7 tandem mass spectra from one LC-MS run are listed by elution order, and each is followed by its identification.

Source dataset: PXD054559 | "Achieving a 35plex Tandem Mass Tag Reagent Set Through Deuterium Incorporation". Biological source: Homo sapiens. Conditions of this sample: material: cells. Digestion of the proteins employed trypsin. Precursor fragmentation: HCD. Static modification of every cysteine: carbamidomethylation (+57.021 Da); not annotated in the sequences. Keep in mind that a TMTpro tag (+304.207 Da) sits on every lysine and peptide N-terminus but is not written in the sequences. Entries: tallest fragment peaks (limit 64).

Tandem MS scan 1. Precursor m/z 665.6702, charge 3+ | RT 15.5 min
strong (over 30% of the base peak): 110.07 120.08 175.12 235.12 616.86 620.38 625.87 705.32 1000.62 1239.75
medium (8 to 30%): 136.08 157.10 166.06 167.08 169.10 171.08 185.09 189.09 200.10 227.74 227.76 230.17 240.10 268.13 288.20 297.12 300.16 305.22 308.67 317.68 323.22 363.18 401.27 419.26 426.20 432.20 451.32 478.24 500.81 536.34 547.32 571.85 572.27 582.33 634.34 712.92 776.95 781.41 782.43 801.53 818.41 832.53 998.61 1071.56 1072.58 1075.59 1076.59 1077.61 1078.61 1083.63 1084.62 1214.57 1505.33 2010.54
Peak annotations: {"175.12": "y1 +R", "705.32": "y6", "818.41": "y7 +L", "478.24": "y8^2 +H", "572.27": "y10^2 +ST", "1214.57": "y11 +A", "419.26": "b1 +N", "547.32": "b2 +Q", "634.34": "b3 +S", "781.41": "b4 +F", "110.07": "imm(H)", "120.08": "imm(F)"}
Leading candidate: NQSFASTHLNQNSSR
Confidence: high, 99%
Mods: only the fixed ones
Calculated mass: 1993.9891 Da
Bonds covered: 9 of 14
Order not fixed by the main ion series: S6-T7, N10-S14

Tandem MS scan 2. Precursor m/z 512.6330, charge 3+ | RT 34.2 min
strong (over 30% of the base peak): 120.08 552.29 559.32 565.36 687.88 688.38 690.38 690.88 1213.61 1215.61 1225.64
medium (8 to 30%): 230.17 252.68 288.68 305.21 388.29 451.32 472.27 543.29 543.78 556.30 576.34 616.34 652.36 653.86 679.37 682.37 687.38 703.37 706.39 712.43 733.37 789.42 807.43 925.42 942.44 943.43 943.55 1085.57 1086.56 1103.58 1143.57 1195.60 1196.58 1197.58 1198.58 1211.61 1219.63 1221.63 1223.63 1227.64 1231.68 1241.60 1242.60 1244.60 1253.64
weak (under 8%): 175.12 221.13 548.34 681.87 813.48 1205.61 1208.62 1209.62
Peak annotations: {"451.32": "y1 +K", "565.36": "y2 +N", "712.43": "y3 +F", "813.48": "y4 +T", "576.34": "b2 +RD", "288.68": "b2^2", "1085.57": "b6", "543.29": "b6^2", "559.32": "b2-17", "706.39": "b3-17", "807.43": "b4-17", "120.08": "imm(F)", "305.21": "intact tag"}
Leading candidate: RDFTFNK
Confidence: high, 99%
Mods: only the fixed ones
Calculated mass: 1534.8753 Da
Bonds covered: 5 of 6
Order not fixed by the main ion series: R1-D2

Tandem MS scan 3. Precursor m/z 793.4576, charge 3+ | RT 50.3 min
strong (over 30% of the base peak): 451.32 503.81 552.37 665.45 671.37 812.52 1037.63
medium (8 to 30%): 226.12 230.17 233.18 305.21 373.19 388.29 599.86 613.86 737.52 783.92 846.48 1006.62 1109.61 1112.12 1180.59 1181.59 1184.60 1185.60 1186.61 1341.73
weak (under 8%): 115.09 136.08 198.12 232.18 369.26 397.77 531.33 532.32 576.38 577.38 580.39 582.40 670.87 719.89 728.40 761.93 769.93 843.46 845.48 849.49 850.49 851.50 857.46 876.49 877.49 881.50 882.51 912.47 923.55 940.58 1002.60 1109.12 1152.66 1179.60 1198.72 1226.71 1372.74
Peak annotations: {"451.32": "y1 +K", "552.37": "y2 +T", "665.45": "y3 +I", "812.52": "y4 +F", "940.58": "y5 +Q", "1037.63": "y6 +P", "1152.66": "y7 +D", "1372.74": "y9 +GY", "737.52": "b1 +K", "369.26": "b1^2", "397.77": "b2^2 +G", "1006.62": "b4 +PD", "503.81": "b4^2", "532.32": "b5^2 +G", "1226.71": "b6 +Y", "613.86": "b6^2", "1341.73": "b7 +D", "671.37": "b7^2", "719.89": "b8^2 +P", "783.92": "b9^2 +Q", "857.46": "b10^2 +F", "923.55": "y5-17", "198.12": "PQ-28 internal", "226.12": "PQ internal", "373.19": "PQF internal", "136.08": "imm(Y)", "305.21": "intact tag"}
Leading candidate: KGPDGYDPQFITK
Confidence: high, 99%
Mods: only the fixed ones
Calculated mass: 2377.3463 Da
Bonds covered: 11 of 12
Order not fixed by the main ion series: P3-D4

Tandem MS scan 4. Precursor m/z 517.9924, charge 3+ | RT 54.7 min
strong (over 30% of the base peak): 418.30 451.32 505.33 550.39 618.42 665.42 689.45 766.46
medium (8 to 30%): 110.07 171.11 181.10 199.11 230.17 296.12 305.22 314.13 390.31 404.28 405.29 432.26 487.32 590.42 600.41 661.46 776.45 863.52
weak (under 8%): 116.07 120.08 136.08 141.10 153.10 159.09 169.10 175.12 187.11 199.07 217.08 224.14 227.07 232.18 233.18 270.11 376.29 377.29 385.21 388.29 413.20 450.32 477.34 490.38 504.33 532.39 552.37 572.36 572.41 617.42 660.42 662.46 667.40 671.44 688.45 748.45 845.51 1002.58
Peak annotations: {"451.32": "y1 +K", "550.39": "y2 +V", "665.42": "y3 +D", "766.46": "y4 +T", "863.52": "y5 +P", "432.26": "y5^2", "418.30": "b1 +I", "505.33": "b2 +S", "618.42": "b3 +L", "689.45": "b4 +A", "1002.58": "b7 +PTD", "748.45": "y4-18", "845.51": "y5-18", "487.32": "b2-18", "600.41": "b3-18", "671.44": "b4-18", "390.31": "a1", "477.34": "a2", "590.42": "a3", "661.46": "a4", "141.10": "AP-28 internal", "169.10": "AP internal", "171.11": "PT-28 internal", "181.10": "PT-18 internal", "199.07": "TD-18 internal", "199.11": "PT internal", "217.08": "TD internal", "296.12": "PTD-18 internal", "314.13": "PTD internal", "413.20": "PTDV internal", "305.22": "intact tag"}
Leading candidate: ISLAPTDVK
Confidence: high, 99%
Mods: only the fixed ones
Calculated mass: 1550.9529 Da
Bonds covered: 8 of 8
Order not fixed by the main ion series: none

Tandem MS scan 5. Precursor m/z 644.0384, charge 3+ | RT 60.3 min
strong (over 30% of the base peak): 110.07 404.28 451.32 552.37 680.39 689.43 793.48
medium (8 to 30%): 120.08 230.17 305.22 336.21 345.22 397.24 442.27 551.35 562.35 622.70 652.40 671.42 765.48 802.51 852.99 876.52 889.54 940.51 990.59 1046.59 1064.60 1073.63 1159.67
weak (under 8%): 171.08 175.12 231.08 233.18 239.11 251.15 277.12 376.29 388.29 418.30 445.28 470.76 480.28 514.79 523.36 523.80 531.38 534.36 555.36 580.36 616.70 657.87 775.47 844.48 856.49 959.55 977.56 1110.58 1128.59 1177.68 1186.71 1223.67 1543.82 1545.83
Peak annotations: {"451.32": "y1 +K", "552.37": "y2 +T", "689.43": "y3 +H", "345.22": "y3^2", "802.51": "y4 +L", "889.54": "y5 +S", "445.28": "y5^2", "990.59": "y6 +T", "404.28": "b1 +V", "551.35": "b2 +F", "680.39": "b3 +E", "793.48": "b4 +L", "940.51": "b5 +M(+15.99)", "1128.59": "b7 +TS", "534.36": "y2-18", "671.42": "y3-18", "336.21": "y3-18^2", "1073.63": "y7-64", "1186.71": "y8-64", "775.47": "b4-18", "876.52": "b5-64", "977.56": "b6-64", "1064.60": "b7-64", "1110.58": "b7-18", "1177.68": "b8-64", "1223.67": "b8-18", "376.29": "a1", "523.36": "a2", "652.40": "a3", "765.48": "a4", "622.70": "precursor-64^3", "239.11": "HT internal", "251.15": "LH internal", "277.12": "FE internal", "110.07": "imm(H)", "120.08": "imm(F)", "305.22": "intact tag"}
Leading candidate: VFELM(+15.99)TSLHTK
Confidence: high, 99%
Mods: oxidation on M5
Calculated mass: 1929.0891 Da
Bonds covered: 10 of 10
Order not fixed by the main ion series: none

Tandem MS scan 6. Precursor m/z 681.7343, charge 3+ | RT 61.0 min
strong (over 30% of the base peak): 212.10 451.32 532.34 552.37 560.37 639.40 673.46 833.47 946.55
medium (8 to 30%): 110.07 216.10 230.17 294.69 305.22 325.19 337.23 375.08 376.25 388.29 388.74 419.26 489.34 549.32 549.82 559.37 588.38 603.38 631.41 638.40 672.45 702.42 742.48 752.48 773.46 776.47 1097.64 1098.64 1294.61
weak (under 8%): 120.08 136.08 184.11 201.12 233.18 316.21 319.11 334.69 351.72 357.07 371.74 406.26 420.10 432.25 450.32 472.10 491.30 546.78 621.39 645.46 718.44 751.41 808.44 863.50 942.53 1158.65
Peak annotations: {"451.32": "y1 +K", "588.38": "y2 +H", "294.69": "y2^2", "702.42": "y3 +N", "351.72": "y3^2", "773.46": "y4 +A", "1097.64": "y7 +PNL", "549.32": "y7^2", "419.26": "b1 +N", "532.34": "b2 +L", "631.41": "b3 +V", "718.44": "b4 +S", "833.47": "b5 +D", "946.55": "b6 +I", "325.19": "IPN internal", "110.07": "imm(H)", "305.22": "intact tag", "1098.64": "y7 isotope"}
Leading candidate: NLVSDIPNLANHK
Confidence: high, 99%
Mods: only the fixed ones
Calculated mass: 2042.1770 Da
Bonds covered: 10 of 12
Order not fixed by the main ion series: P7-L9

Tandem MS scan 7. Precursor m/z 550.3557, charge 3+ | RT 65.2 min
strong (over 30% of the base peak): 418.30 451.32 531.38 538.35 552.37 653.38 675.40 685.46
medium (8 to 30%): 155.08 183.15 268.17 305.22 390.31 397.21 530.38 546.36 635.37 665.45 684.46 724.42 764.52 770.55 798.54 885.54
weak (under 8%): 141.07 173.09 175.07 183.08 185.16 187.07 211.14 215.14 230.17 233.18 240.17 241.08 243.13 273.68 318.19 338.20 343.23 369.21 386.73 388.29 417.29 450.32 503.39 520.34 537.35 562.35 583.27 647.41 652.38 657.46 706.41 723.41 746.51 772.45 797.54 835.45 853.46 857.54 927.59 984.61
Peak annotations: {"451.32": "y1 +K", "552.37": "y2 +T", "665.45": "y3 +L", "764.52": "y4 +V", "418.30": "b1 +L", "546.36": "b2 +Q", "675.40": "b3 +E", "772.45": "b4 +P", "885.54": "b5 +I", "984.61": "b6 +V", "746.51": "y4-18", "390.31": "a1", "647.41": "a3", "857.54": "a5", "305.22": "intact tag"}
Leading candidate: LQEPIVLTK
Confidence: high, 99%
Mods: only the fixed ones
Calculated mass: 1648.0420 Da
Bonds covered: 8 of 8
Order not fixed by the main ion series: none